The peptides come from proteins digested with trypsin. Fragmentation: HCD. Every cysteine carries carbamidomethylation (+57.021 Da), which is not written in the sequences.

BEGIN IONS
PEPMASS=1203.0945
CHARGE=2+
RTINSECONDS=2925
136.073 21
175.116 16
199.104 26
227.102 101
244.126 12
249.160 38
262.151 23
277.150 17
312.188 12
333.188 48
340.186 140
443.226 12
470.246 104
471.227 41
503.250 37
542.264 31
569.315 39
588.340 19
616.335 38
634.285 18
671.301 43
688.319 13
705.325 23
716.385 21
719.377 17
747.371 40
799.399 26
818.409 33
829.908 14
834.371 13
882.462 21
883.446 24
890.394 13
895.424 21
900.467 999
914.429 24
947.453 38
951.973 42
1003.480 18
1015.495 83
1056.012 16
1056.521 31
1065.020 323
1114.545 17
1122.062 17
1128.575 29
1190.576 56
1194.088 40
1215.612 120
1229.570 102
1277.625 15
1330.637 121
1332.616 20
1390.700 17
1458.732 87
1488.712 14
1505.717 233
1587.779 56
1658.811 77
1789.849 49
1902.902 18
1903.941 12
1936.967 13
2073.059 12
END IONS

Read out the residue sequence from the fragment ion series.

The 2+ precursor at m/z 1203.0945 corresponds to a neutral mass of 2404.174 Da.

y series, read from the C-terminus, starting from water plus a proton (19.018):
y2 262.151: +243.133 = a mass that would fit D + K, or R + S
y3 333.188: +71.037 = A
y4 470.246: +137.058 = H
y5 569.315: +99.069 = V
y6 716.385: +147.070 = F
y8 900.467: +184.082 = a mass that would fit P + S
y9 1015.495: +115.028 = D
y10 1128.575: +113.080 = L/I
y11 1215.612: +87.037 = S
y12 1330.637: +115.025 = D
y13 1458.732: +128.095 = K
y14 1587.779: +129.047 = E
y15 1658.811: +71.032 = A
y16 1789.849: +131.038 = M
From the last y ion up to MH+: 615.33 = a gap, not read here

b series, reading in from the N-terminus, initial value a proton (1.007):
b2 277.150: +276.143 = a mass that would fit L/I + Y
b4 503.250: +226.100 = a mass that would fit E + P
b5 616.335: +113.085 = L/I
b6 747.371: +131.036 = M
b7 818.409: +71.038 = A
b8 947.453: +129.044 = E
b10 1190.576: +243.123 = a mass that would fit D + K, or R + S
b12 1390.700: +200.124 = a mass that would fit L/I + S, or T + V
b13 1505.717: +115.017 = D

Result: [276.143 Da][226.100 Da]LMAEKDSLD[184.082 Da]FVHA[243.133 Da], incomplete where a mass is shown. Mass does not tell L from I, so L stands for either.

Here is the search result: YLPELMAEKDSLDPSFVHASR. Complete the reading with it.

276.143 = YL (calculated 276.147)
226.100 = PE (calculated 226.095)
184.082 = PS (calculated 184.085)
243.133 = SR (calculated 243.133)
The whole peptide comes to 2404.173 Da, against 2404.174 measured.

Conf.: 0.99
Annotation:
- 136.073: imm(Y)
- 227.102: int(PE)
- 249.160: a2
- 262.151: y2
- 277.150: b2
- 333.188: y3
- 340.186: int(LPE)
- 470.246: y4
- 471.227: int(PELM)
- 503.250: b4
- 542.264: int(PELMA)
- 569.315: y5
- 588.340: a5
- 616.335: b5
- 716.385: y6
- 719.377: a6
- 747.371: b6
- 818.409: b7
- 829.908: y15++
- 882.462: y8-H2O
- 883.446: y8-NH3
- 895.424: y16++
- 900.467: y8
- 947.453: b8
- 951.973: y17++
- 1015.495: y9
- 1056.012: y19-H2O++
- 1056.521: y19-H2O++ 13C
- 1065.020: y19++
- 1128.575: y10
- 1190.576: b10
- 1194.088: prec-H2O++
- 1215.612: y11
- 1330.637: y12
- 1390.700: b12
- 1458.732: y13
- 1505.717: b13
- 1587.779: y14
- 1658.811: y15
- 1789.849: y16